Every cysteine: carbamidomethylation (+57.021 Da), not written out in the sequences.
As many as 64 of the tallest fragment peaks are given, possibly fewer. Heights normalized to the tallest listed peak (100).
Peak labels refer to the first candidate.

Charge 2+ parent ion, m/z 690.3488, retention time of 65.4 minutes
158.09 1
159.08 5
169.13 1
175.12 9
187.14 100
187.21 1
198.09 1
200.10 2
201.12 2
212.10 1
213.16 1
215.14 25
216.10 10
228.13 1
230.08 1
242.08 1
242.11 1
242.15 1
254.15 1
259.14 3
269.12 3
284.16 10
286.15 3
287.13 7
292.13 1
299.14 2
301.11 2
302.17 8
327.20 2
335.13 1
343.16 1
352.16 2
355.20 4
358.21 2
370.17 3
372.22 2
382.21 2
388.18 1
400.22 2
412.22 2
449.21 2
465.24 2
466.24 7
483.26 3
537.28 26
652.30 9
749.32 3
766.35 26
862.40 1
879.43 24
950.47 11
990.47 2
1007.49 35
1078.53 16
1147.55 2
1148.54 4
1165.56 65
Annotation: 187.14 -> a2, 1165.56 -> y11, 1007.49 -> y9, 766.35 -> y6, 537.28 -> y4, 215.14 -> b2, 879.43 -> y7, 1078.53 -> y10, 950.47 -> y8, 284.16 -> b3-H2O, 216.10 -> SAG internal, 652.30 -> y5, 175.12 -> y1, 302.17 -> b3, 287.13 -> SAGA internal, 466.24 -> y3, 159.08 -> SA internal, 355.20 -> b4-H2O, 1148.54 -> y11-NH3, 483.26 -> b6-H2O, 286.15 -> y2-NH3, 749.32 -> y6-NH3, 990.47 -> y9-NH3, 1147.55 -> y11-H2O, 201.12 -> IS internal, 412.22 -> b5-H2O, 449.21 -> y3-NH3, 301.11 -> NDA internal, 200.10 -> AGA internal, 862.40 -> y7-NH3, 198.09 -> SAG-H2O internal, 343.16 -> LND internal, 228.13 -> LN internal, 242.15 -> GAL internal, 292.13 -> YQ internal, 158.09 -> y1-NH3, 230.08 -> ND internal
Proposed peptide: TISAGALNDAYQR
P(correct): 0.99
Molecular formula: C58H94N18O21; Calculated monoisotopic mass: 1378.6841 Da; Explained intensity: 93%; Backbone bonds with an ion: 10 of 12; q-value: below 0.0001; Protein: Outer membrane protein assembly factor BamA (bamA, Q5LSU6); Species: Ruegeria pomeroyi

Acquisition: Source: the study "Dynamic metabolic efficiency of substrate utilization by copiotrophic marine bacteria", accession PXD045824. Species listed for the study: Alteromonas macleodii and Ruegeria pomeroyi DSS-3. Recorded for this sample: strain: DSS-3; material: cells; medium: glucose + acetate. The peptides result from digestion with trypsin. MS used: Orbitrap Fusion.